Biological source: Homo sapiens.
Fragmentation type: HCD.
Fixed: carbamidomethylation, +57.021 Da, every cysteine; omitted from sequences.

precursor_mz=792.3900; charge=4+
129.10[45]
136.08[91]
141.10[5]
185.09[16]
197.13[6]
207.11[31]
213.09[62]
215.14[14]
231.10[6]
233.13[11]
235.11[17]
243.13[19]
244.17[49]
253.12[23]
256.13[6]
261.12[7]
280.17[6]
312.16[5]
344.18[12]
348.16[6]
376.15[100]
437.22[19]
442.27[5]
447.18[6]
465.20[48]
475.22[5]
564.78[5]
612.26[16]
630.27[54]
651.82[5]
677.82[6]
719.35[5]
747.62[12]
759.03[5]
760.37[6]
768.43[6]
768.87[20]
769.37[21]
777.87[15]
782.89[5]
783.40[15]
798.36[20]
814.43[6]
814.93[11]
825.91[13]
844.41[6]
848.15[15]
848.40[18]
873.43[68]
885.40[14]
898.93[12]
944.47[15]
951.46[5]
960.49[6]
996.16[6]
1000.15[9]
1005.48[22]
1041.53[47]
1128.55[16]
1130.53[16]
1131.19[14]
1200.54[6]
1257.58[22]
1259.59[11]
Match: AYMQVHIQNDGPVTIELESPAPGTATSDPK
P(correct): 90%
Chemical formula: C137H216N36O48S; Protein match: D-aminoacyl-tRNA deacylase 1 (DTD1, Q8TEA8); Order not fixed by the main ion series: A1-Y2, M3-D10, V13-T14, I15-E16, L17-E18, P22-G23, T24-D28, P29-K30
Explained peaks: 244.17 (y2 +PK), 719.35 (y7), 873.43 (y9 +PG), 437.22 (y9^2+), 944.47 (y10 +A), 1041.53 (y11 +P), 1128.55 (y12 +S), 564.78 (y12^2+), 235.11 (b2 +AY), 1200.54 (b10), 1257.58 (b11 +G), 677.82 (b12^2+ +P), 777.87 (b14^2+ +VT), 898.93 (b16^2+ +IE), 129.10 (y1-18), 768.87 (b14-18^2+), 769.37 (b14-17^2+), 825.91 (b15-17^2+), 207.11 (a2), 185.09 (internal SP), 197.13 (internal PV), 213.09 (internal DP), 215.14 (internal TI), 243.13 (internal IE), 256.13 (internal SPA), 344.18 (internal TIE), 136.08 (immonium Y)